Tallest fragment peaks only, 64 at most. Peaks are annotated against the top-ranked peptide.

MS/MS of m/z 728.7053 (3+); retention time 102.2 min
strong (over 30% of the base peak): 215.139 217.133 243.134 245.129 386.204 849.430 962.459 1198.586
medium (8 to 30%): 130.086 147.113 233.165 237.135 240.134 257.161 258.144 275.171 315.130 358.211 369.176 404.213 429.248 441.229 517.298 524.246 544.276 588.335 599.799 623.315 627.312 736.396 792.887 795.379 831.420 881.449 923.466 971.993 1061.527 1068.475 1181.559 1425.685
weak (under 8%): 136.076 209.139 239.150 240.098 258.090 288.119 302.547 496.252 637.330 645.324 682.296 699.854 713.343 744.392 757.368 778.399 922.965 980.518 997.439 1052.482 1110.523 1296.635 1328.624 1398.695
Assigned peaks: 130.086 [y1-NH3], 147.113 [y1], 209.139 [int. VH-CO], 215.139 [a2], 217.133 [int. PF-CO], 237.135 [int. VH], 243.134 [b2], 245.129 [int. PF], 257.161 [y2-H2O], 258.144 [y2-NH3], 275.171 [y2], 288.119 [int. ADT], 315.130 [int. NEA], 358.211 [int. PFI], 386.204 [y3-H2O], 404.213 [y3], 429.248 [int. PFIA], 517.298 [y4], 544.276 [int. PFIAD], 588.335 [y5], 599.799 [y10++], 645.324 [int. PFIADT], 699.854 [y12++], 757.368 [y13++], 792.887 [y14++], 831.420 [y7], 849.430 [y15++], 922.965 [y16++], 923.466 [y16++ 13C], 962.459 [y8], 1061.527 [y9], 1181.559 [y10-NH3], 1198.586 [y10], 1398.695 [y12]
Peptide call: LEPFIADTVHVMNEAIEQK, very high, 99%
PTMs: none | Monoisotopic mass: 2183.0933 Da | Mass error: +0.4 ppm | Intensity explained: 77% | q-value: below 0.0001 | Taxon: Cajanus cajan

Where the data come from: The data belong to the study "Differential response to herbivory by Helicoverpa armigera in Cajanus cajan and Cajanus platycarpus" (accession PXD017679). The sample originates from Cajanus cajan. Conditions of this sample: material: leaf. enzyme=trypsin. The data come from Q Exactive HF.